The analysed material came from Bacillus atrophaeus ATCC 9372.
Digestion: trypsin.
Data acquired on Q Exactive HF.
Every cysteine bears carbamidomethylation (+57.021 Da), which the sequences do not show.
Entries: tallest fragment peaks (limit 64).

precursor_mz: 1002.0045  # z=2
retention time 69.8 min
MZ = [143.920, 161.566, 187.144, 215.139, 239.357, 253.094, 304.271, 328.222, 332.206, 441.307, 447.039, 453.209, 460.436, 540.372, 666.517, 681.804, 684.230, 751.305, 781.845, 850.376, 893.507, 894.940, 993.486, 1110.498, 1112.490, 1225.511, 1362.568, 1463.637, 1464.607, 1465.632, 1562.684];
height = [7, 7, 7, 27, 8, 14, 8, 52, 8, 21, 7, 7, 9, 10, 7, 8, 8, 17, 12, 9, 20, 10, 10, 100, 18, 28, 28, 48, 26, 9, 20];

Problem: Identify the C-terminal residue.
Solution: R = arginine.

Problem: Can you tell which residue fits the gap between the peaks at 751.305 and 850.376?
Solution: Observed difference: 99.071. Matching residue: valine (V). Residue mass: 99.068.

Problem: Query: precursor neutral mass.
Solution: Computed: 2001.994 Da. Method: (m/z − 1.00728) × 2.

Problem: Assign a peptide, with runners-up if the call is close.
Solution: TIIIVTHDPYVSNQCSR
Confidence: secure, 99%

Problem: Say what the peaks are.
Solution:
ion	m/z
y9+	1110.498
b3+	328.222
y12+	1463.637
y11+	1362.568
y10+	1225.511
b2+	215.139
b4+	441.307
b8+	893.507
y13+	1562.684
y6+	751.305
int. HD	253.094
y13++	781.845
b5+	540.372
y15++	894.940
precursor-NH3++	993.486
y7+	850.376
y11++	681.804
int. VTHD	453.209
a2+	187.144